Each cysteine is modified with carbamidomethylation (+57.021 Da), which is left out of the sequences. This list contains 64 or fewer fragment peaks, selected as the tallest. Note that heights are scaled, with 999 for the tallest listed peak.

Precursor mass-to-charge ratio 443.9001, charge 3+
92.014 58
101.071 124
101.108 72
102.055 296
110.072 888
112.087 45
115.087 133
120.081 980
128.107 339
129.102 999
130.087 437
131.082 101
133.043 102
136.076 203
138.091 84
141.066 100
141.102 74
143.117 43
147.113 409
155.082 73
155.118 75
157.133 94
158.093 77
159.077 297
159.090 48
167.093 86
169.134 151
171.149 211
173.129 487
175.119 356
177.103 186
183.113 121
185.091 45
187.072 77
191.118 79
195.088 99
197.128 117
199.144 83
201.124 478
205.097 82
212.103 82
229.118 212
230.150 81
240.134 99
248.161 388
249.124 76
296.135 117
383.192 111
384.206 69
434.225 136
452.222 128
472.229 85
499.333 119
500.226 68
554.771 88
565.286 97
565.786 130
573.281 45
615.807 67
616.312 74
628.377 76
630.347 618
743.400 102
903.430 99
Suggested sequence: VEVVCDEPVKR, very likely, 90%
PTMs: only the fixed ones; Calculated mass: 1328.6758 Da; Explained intensity: 19%; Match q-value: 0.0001; From protein: Uncharacterized protein (PANT1444_LOCUS10500, A0A7S0EQN0); Position in protein: 133-143; Species: Phaeocystis antarctica; Precursor neutral mass: 1328.678 Da; Residues whose order the peaks leave open: P8-K10
What each peak is:
201.12,a2
175.12,y1
102.06,imm E
229.12,b2
452.22,y7²⁺
499.33,y4
133.04,imm C(cam)
743.40,y6
903.43,y7
158.09,y1-NH3
628.38,y5
616.31,y10²⁺ 13C
101.11,imm K
615.81,y10²⁺
112.09,imm R-NH3

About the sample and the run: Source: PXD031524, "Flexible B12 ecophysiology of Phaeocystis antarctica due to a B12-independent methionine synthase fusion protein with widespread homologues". Material from Phaeocystis antarctica was analysed. Protease used: trypsin. The measurements were made on Q Exactive.